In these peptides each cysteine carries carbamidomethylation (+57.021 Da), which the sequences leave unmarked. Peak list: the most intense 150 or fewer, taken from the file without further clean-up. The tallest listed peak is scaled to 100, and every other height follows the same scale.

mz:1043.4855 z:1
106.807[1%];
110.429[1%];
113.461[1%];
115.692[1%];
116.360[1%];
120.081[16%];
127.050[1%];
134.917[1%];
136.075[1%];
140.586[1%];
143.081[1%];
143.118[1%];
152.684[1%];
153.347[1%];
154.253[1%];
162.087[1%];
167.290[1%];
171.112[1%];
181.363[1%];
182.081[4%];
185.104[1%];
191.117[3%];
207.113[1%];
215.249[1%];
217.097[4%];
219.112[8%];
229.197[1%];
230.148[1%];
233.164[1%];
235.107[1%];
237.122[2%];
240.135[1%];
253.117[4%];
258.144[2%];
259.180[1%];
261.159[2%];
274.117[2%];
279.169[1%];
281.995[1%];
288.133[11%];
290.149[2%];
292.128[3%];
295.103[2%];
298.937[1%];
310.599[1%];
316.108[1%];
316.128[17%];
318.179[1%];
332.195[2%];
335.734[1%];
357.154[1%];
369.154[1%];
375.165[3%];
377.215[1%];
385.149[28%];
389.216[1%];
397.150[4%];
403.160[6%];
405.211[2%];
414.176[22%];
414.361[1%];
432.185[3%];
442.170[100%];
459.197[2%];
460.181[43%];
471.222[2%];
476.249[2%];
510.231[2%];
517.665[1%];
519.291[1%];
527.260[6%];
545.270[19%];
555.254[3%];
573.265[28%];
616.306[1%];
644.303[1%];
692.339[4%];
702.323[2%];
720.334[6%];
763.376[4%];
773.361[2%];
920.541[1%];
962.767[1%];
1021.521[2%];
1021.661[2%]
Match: [-17.0265]-QGFSGLFAAY
Est. probability: 0.99
Could also be: nothing close
PTMs: cyclisation to pyroglutamate on the N-terminus
Formula: C51H66N10O14
Error: +2.1 ppm
Backbone bonds with an ion: 7 of 9
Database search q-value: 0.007
Source protein: Vacuolar protein sorting-associated protein 18 homolog (VPS18, Q9P253)
Precursor neutral mass: 1042.478 Da
Annotated peaks: 182.081 y(1), 253.117 y(2), 471.222 y(4), 316.128 b(3), 403.160 b(4), 460.181 b(5), 573.265 b(6), 720.334 b(7), 235.107 y(2)-H2O, 442.170 b(5)-H2O, 555.254 b(6)-H2O, 702.323 b(7)-H2O, 773.361 b(8)-H2O, 288.133 a(3), 375.165 a(4), 432.185 a(5), 545.270 a(6), 692.339 a(7), 143.081 internal AA, 143.118 internal GL-CO, 171.112 internal GL, 191.117 internal FA-CO, 219.112 internal FA, 233.164 internal LF-CO, 240.135 internal SGL-H2O, 258.144 internal SGL, 261.159 internal LF, 274.117 internal GFS-H2O, 290.149 internal FAA, 292.128 internal GFS, 318.179 internal GLF, 332.195 internal LFA, 389.216 internal GLFA, 405.211 internal FSGL, 120.081 imm F, 136.075 imm Y

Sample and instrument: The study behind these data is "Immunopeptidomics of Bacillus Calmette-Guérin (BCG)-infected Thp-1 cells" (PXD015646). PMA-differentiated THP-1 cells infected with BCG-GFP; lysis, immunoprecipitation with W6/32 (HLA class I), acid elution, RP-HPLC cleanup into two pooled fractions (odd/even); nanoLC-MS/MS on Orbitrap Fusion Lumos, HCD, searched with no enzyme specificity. Recorded for this sample: organism: Homo sapiens infected with Mycobacterium bovis BCG; strain: THP-1; material: macrophage-like cells (PMA-differentiated); treatment: infection with BCG-GFP; extract: HLA class I-bound peptides (W6/32 immunoprecipitation); fraction: pooled even HPLC fractions. No protease was used to prepare these peptides. The measurements were made on Orbitrap Fusion Lumos.